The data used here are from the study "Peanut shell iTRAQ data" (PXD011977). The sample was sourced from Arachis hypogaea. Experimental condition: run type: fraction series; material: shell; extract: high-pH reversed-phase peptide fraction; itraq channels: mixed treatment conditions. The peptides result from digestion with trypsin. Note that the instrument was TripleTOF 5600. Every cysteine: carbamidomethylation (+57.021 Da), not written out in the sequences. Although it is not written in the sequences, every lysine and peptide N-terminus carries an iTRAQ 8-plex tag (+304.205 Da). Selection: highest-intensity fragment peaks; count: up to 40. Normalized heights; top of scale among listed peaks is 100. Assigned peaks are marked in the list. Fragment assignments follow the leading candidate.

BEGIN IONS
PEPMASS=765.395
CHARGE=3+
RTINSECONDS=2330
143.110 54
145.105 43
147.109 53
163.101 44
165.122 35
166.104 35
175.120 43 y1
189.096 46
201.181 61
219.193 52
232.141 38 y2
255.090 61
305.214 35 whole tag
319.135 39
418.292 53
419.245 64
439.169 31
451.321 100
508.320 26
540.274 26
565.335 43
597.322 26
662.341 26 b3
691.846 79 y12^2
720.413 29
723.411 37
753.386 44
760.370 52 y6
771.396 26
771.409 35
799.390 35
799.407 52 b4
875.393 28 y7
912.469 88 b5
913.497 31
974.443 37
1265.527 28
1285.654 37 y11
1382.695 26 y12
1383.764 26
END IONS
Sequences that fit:
- NQN(+0.98)HLPPTLVDLNWN(+0.98)GR | 70%
- N(+0.98)QNHLPPTLVDLNWN(+0.98)GR | 15%
- NQ(+0.98)NHLPPTLVDLNWN(+0.98)GR | 10%
Precursor neutral mass: 2293.163 Da